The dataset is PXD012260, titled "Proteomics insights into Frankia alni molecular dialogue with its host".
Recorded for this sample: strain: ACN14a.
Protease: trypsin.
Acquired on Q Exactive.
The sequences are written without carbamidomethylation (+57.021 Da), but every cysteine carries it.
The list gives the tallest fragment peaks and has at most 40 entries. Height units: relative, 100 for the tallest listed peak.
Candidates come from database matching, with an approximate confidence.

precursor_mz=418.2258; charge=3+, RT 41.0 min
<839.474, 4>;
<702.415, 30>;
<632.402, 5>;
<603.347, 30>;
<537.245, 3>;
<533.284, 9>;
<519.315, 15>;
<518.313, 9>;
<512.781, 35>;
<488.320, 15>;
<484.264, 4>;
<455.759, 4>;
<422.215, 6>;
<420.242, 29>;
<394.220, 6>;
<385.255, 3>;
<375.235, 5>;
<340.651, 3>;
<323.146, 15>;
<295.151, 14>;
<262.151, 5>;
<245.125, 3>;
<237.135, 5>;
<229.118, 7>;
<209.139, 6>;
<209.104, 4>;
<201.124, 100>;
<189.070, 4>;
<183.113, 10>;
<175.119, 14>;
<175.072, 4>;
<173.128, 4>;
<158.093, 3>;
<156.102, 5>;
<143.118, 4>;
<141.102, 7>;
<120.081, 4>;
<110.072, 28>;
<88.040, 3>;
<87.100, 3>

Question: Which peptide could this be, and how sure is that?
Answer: DLGGAHVDLLSR (0.99)

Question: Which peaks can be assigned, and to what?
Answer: {"88.040": "a1", "110.072": "imm. H", "158.093": "y1-17", "175.119": "y1", "201.124": "a2", "209.104": "int. AH", "209.139": "int. HV-28", "229.118": "b2", "237.135": "int. HV", "245.125": "y2-17", "262.151": "y2", "323.146": "int. GGAH", "375.235": "y3", "420.242": "y7^2", "455.759": "y8^2", "488.320": "y4", "512.781": "y10^2", "603.347": "y5", "702.415": "y6", "839.474": "y7"}

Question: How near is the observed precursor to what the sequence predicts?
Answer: -1.3 ppm, based on a calculated m/z of 418.2263.

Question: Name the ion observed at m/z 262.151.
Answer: The m/z 262.151 peak is y2, meaning the last 2 residues (SR), charge 1+.

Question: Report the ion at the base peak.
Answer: At m/z 201.124: a2, corresponding to the first 2 residues (DL), charge 1+, minus CO.